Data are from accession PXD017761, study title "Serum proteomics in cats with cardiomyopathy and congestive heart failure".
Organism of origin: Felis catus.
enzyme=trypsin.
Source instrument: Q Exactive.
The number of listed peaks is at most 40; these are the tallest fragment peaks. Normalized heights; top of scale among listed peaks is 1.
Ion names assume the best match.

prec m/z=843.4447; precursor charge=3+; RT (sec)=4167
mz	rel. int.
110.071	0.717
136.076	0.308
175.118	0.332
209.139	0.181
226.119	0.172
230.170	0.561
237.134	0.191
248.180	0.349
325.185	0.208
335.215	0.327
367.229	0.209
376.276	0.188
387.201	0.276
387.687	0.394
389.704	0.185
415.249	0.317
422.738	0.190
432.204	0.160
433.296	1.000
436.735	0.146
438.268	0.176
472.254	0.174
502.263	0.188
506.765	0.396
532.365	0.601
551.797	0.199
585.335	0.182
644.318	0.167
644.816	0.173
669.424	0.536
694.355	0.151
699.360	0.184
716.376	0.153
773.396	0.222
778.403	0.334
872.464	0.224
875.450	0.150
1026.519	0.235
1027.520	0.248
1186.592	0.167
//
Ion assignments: 376.28 [y1], 433.30 [y2], 532.37 [y3], 669.42 [y4], 335.22 [y4^2], 367.23 [b1], 438.27 [b2], 585.34 [b3], 716.38 [b4], 773.40 [b5], 387.20 [b5^2], 872.46 [b6], 436.74 [b6^2], 472.25 [b7^2], 506.77 [b8-H2O^2], 209.14 [VH-CO internal], 237.13 [VH internal], 110.07 [H immonium], 230.17 [intact tag]
Proposed sequence: (tmt)-HAFMGVASVESASGEAVHVGK(tmt) (prob. 0.99)
Calculated monoisotopic mass: 2527.3259 Da
Mass error: -5.4 ppm
Matched intensity: 57%
Backbone bonds with an ion: 11 of 20
Protein: Alpha-2-HS-glycoprotein (AHSG, A0ABI7YYG7)
Precursor neutral mass: 2527.312 Da